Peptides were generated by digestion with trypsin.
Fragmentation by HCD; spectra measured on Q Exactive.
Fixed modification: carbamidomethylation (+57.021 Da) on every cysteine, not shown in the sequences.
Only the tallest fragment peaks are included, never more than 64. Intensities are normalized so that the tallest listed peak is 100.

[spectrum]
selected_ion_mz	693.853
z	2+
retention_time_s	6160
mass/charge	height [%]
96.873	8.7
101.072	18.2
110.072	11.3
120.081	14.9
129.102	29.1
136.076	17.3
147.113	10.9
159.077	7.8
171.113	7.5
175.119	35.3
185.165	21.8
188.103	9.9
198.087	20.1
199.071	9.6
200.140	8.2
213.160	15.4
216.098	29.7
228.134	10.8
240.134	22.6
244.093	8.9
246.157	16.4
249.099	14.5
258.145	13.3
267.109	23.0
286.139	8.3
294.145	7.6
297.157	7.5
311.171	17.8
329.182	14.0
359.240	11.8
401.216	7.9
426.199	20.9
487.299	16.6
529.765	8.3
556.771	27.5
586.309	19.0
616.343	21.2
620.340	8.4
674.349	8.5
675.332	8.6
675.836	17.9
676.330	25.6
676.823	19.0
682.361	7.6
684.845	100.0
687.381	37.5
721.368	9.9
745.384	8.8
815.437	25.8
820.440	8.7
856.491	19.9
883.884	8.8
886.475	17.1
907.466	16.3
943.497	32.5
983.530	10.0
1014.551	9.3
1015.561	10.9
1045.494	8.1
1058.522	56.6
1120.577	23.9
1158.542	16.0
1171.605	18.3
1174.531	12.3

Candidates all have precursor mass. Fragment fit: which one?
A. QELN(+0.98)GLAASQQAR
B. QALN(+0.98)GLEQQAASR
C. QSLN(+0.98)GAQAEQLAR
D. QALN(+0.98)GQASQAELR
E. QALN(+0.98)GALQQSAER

Option C. b and y ions with a match: 2 for A, 1 for B, 15 for C, 2 for D and 1 for E.

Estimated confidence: confident
Fragment assignments: a1 101.072 | y1 175.119 | a2 188.103 | b2-18 198.087 | b2-17 199.071 | b2 216.098 | internal-N(+0.98)GA 244.093 | y2 246.157 | internal-LN(+0.98)G 286.139 | b3-18 311.171 | b3 329.182 | y3 359.240 | b4-18 426.199 | y4 487.299 | y10^2 529.765 | y11^2 586.309 | y5 616.343 | precursor-18^2 684.845 | y6 687.381 | y7 815.437 | y8 886.475 | y9 943.497 | y10 1058.522 | y11 1171.605